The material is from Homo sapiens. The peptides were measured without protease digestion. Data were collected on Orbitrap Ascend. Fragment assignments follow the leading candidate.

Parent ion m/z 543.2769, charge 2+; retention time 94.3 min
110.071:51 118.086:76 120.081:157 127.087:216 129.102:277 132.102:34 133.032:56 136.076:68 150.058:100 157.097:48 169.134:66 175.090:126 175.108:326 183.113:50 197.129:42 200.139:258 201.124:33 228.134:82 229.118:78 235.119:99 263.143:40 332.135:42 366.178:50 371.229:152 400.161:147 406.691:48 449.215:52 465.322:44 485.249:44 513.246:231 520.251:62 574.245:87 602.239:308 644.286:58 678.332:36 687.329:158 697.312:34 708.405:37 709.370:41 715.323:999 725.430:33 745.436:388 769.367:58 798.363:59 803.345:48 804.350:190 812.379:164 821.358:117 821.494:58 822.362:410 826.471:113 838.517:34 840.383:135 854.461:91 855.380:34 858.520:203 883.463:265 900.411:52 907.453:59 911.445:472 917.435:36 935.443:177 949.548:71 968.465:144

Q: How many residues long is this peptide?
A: The peptide is 10 residues long.

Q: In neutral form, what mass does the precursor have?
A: 1084.539 Da, the result of (m/z minus 1.00728) times 2.

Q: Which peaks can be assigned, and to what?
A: {"y1 +V": 118.086, "y2 +G": 175.108, "y4 +PV": 371.229, "y8": 883.463, "b5": 602.239, "b6 +I": 715.323, "b7 +P": 812.379, "b7^2": 406.691, "b8 +V": 911.445, "b9 +G": 968.465, "y2-H2O": 157.097, "b6-H2O": 697.312, "a2": 175.090, "a5": 574.245, "a6": 687.329, "int. DHI": 366.178, "int. FDH": 400.161, "int. FDHI": 513.246, "imm. H": 110.071, "imm. F": 120.081}

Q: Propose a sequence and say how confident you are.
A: AMFDHIPVGV, probability 99%

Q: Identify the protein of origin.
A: RNA-splicing ligase RtcB homolog (RTCB, Q9Y3I0), residues 146 to 155.

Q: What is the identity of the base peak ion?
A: The peak at m/z 715.323 belongs to b6, i.e. the first 6 residues (AMFDHI), charge 1+.

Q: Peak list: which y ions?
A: y1, y2, y4 and y8.

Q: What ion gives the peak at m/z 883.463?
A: Assignment for m/z 883.463: y8, i.e. the last 8 residues (FDHIPVGV), charge 1+.